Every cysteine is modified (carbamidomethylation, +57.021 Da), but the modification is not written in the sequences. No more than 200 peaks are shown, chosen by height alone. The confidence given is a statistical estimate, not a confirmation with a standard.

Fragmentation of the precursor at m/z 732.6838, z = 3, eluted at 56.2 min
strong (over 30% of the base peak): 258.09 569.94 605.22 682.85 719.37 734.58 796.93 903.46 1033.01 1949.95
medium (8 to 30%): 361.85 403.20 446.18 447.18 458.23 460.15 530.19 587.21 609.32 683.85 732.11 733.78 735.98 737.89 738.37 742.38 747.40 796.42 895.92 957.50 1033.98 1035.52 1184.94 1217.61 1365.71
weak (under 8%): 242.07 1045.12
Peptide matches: {"MDGSDVVQFDGVARPYSPQK": "90%"}
Modified residues: none | Formula: C95H146N26O32S | Matched intensity: 48% | Cleavages seen: 7 of 19 | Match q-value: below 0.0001 | Protein: TonB-linked outer membrane protein, SusC/RagA family (SAMN05444388_109154, A0A1M5S7W4) | Location: 325-344 | Taxon: Flavobacterium johnsoniae | Observed mass: 2195.030 Da | Order not fixed by the main ion series: G3-S4, D5-V6, V7-Q8, D10-R14, P15-K20
Peak annotations: y6 (719.37), y11 (1217.61), y11²⁺ (609.32), y12²⁺ +F (682.85), y14²⁺ +VQ (796.42), y16²⁺ +DV (903.46), y18 +GS (1949.95), y19²⁺ +D (1033.01), b6 (605.22), y13-H2O²⁺ (737.89), y13-NH3²⁺ (738.37), b6-H2O (587.21)

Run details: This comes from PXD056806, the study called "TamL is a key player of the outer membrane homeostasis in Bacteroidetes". Species: Flavobacterium johnsoniae. Enzyme: trypsin. Analysis was carried out on timsTOF Pro.